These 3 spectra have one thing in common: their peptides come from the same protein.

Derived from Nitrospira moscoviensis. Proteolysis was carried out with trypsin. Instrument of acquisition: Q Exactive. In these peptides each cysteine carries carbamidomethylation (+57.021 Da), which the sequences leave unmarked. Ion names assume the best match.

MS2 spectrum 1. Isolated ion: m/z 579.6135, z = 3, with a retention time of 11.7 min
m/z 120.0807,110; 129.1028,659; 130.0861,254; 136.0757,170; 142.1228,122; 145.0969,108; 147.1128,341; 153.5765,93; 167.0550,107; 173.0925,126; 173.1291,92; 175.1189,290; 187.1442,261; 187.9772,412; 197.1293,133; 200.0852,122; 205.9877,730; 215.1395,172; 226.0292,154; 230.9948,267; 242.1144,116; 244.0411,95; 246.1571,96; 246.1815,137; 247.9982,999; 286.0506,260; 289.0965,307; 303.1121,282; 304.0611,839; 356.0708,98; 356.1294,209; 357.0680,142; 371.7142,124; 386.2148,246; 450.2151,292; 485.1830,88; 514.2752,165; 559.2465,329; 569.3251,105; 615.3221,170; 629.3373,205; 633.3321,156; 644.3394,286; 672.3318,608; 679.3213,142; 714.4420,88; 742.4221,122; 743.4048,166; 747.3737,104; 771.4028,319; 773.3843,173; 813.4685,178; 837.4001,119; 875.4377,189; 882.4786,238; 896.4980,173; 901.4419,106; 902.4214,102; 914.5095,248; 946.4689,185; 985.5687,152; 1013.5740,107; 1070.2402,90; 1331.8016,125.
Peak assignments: 175.1189 is y_1 +R | 246.1571 is y_2 +A | 450.2151 is y_4 +GM[+15.9949] | 679.3213 is y_6 +TQ | 837.4001 is y_8 +GT | 559.2465 is b_5 | 672.3318 is b_6 +I | 771.4028 is b_7 +V | 386.2148 is y_4-64 | 514.2752 is y_5-64 | 615.3221 is y_6-64 | 644.3394 is a_6 | 743.4048 is a_7
Candidate peptides:
1. TRDEGIVEGTTQGM[+15.9949]AR (confident)

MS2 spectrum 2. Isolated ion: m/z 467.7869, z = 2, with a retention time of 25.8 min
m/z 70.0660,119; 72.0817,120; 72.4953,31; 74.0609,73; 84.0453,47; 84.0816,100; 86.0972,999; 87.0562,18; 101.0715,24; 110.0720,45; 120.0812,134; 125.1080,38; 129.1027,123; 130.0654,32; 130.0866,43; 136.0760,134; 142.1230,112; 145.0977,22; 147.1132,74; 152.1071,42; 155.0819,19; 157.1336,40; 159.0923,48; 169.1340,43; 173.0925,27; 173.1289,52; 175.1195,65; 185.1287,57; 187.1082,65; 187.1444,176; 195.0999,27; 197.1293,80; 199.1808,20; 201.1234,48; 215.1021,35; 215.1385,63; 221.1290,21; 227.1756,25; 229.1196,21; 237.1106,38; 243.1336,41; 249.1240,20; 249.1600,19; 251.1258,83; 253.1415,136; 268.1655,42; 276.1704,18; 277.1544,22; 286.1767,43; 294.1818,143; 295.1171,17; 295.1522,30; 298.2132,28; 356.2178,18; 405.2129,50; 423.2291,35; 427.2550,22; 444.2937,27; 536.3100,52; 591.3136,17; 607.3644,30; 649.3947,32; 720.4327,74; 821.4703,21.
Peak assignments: 147.1132 is y_1 +K | 294.1818 is y_2 +F | 423.2291 is y_3 +E | 536.3100 is y_4 +L | 649.3947 is y_5 +L | 720.4327 is y_6 +A | 821.4703 is y_7 +T | 215.1385 is b_2 +LT | 286.1767 is b_3 +A | 129.1027 is y_1-18 | 130.0866 is y_1-17 | 276.1704 is y_2-18 | 277.1544 is y_2-17 | 405.2129 is y_3-18 | 197.1293 is b_2-18 | 268.1655 is b_3-18 | 187.1444 is a_2 | 145.0977 is int(TA-28) | 155.0819 is int(TA-18) | 157.1336 is int(AL-28) | 173.0925 is int(TA) | 185.1287 is int(AL) | 199.1808 is int(LL-28) | 227.1756 is int(LL) | 243.1336 is int(LE) | 298.2132 is int(ALL) | 356.2178 is int(LLE) | 427.2550 is int(ALLE) | 74.0609 is imm T | 84.0453 is imm E-18 | 84.0816 is imm K-17 | 86.0972 is imm L/I | 120.0812 is imm F
Candidate peptides:
1. LTALLEFK (confident)

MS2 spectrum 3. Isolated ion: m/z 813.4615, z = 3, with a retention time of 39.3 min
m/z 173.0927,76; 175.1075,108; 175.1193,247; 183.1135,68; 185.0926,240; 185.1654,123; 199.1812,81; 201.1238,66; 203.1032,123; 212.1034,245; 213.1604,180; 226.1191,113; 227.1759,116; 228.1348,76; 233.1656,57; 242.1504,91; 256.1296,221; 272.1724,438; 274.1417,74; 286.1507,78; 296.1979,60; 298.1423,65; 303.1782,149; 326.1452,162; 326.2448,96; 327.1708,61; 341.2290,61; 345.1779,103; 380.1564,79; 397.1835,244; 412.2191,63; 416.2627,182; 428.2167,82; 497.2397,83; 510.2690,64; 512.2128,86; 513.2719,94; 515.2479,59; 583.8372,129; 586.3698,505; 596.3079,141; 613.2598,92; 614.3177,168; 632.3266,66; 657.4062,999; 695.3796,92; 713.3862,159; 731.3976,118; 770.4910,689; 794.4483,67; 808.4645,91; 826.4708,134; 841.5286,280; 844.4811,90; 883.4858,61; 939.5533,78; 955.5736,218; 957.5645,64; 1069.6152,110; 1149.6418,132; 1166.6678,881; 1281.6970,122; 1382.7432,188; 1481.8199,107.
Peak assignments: 175.1193 is y_1 +R | 303.1782 is y_2 +Q | 416.2627 is y_3 +I | 586.3698 is y_5 +GL | 657.4062 is y_6 +A | 770.4910 is y_7 +I | 841.5286 is y_8 +A | 955.5736 is y_9 +N | 1069.6152 is y_10 +N | 1166.6678 is y_11 +P | 583.8372 is y_11(2+) | 1281.6970 is y_12 +D | 1382.7432 is y_13 +T | 1481.8199 is y_14 +V | 203.1032 is b_2 +TT | 274.1417 is b_3 +A | 345.1779 is b_4 +A | 632.3266 is b_7 +TSV | 731.3976 is b_8 +V | 844.4811 is b_9 +L | 957.5645 is b_10 +L | 286.1507 is y_2-17 | 1149.6418 is y_11-17 | 185.0926 is b_2-18 | 256.1296 is b_3-18 | 327.1708 is b_4-18 | 428.2167 is b_5-18 | 515.2479 is b_6-18 | 614.3177 is b_7-18 | 713.3862 is b_8-18 | 826.4708 is b_9-18 | 939.5533 is b_10-18 | 175.1075 is a_2 | 173.0927 is int(TA) | 183.1135 is int(VT-18) | 185.1654 is int(VL-28) | 199.1812 is int(LL-28) | 201.1238 is int(VT) | 212.1034 is int(PN) | 213.1604 is int(VL) | 227.1759 is int(LL) | 242.1504 is int(IQ) | 326.1452 is int(PNN) | 326.2448 is int(VLL) | 397.1835 is int(PNNA) | 510.2690 is int(PNNAI)
Candidate peptides:
1. TTAATSVVLLVTDPNNAIAGLIQR (confident)

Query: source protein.
Cell shape-determining protein MreC (NITMOv2_0869, A0A0K2G8W5).

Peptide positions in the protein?
LTALLEFK (107-114), TTAATSVVLLVTDPNNAIAGLIQR (167-190), TRDEGIVEGTTQGMAR (191-206).

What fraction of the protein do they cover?
The protein has 292 residues and they cover 48 of them (16%).